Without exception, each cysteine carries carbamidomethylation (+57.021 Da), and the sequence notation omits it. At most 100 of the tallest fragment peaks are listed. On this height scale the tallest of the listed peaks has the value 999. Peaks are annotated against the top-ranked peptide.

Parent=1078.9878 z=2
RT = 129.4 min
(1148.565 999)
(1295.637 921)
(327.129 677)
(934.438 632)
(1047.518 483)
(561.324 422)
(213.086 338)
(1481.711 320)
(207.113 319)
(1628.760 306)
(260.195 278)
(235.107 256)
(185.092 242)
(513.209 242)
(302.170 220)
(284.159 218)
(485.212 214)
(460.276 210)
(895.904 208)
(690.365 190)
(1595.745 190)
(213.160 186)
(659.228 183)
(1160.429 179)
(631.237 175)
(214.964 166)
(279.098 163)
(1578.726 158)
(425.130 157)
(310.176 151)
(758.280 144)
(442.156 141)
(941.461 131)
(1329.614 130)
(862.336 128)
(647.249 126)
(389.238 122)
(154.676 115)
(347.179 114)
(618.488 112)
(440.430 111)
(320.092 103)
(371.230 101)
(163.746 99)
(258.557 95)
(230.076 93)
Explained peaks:
185.09,internal-DP-CO
207.11,a2+
213.09,internal-DP
230.08,internal-DN
235.11,b2+
260.20,y2+
279.10,internal-YD
327.13,internal-PDN
371.23,y3-H2O+
389.24,y3+
442.16,internal-DPDN
460.28,y4+
513.21,internal-PDNW
561.32,y5+
659.23,b6-NH3+
690.37,y6+
862.34,b7+
895.90,y15-NH3++
934.44,y8+
1047.52,y9+
1148.57,y10+
1295.64,y11+
1481.71,y12+
1578.73,y13-NH3+
1595.75,y13+
Proposed peptides:
  AYDPDNWFTIDEETAEIK (0.99)
Calculated mass: 2155.9586 Da
Precursor mass error: +1.1 ppm
Intensity explained: 71%
Bonds covered: 12 of 17
Protein: Uncharacterized LOC115591284 (LOC115591284, A0A671UTC1)
Organism: Sparus aurata
Order taken from the database: A1-Y2, D3-D5, D11-E12, I17-K18

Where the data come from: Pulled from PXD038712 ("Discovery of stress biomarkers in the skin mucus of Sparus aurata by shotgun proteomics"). This sample is of Sparus aurata origin. The proteins had been digested by trypsin. Acquired on Q Exactive.